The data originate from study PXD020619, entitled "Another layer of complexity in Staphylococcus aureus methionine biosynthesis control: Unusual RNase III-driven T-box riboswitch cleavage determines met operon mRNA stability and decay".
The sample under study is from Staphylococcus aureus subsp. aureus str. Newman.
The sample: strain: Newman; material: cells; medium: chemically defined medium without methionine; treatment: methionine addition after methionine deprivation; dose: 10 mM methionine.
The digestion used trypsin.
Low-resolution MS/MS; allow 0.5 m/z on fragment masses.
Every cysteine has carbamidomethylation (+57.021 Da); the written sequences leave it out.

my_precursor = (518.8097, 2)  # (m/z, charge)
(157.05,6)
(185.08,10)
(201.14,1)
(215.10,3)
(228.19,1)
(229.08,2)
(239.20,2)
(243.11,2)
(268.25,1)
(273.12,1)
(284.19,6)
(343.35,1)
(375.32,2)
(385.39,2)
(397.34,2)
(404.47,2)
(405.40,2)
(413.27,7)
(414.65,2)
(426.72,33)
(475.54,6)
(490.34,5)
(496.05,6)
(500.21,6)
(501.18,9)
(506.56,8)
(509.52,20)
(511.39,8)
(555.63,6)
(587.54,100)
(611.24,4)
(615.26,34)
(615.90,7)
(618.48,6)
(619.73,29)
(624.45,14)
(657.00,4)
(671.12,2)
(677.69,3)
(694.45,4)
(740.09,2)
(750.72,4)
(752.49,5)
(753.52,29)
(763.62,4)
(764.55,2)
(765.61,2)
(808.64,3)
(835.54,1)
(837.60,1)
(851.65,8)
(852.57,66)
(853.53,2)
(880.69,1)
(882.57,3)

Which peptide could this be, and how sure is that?
AIVEINELK(+8.01) (confidence 0.99)

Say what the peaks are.
b2 185.08
y2 268.25
b3 284.19
y3 397.34
b4 413.27
y7++ 426.72
precursor-H2O++ 509.52
y4 511.39
y5 624.45
b7-NH3 752.49
y6 753.52
y7 852.57
y7 M+1 853.53
b8 882.57

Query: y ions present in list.
y2, y3, y4, y5, y6 and y7.

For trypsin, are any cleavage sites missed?
Count: 0.

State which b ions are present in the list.
b2, b3, b4 and b8.

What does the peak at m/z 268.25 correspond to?
Identity of m/z 268.25: y2 - the last 2 residues (LK), charge 1+.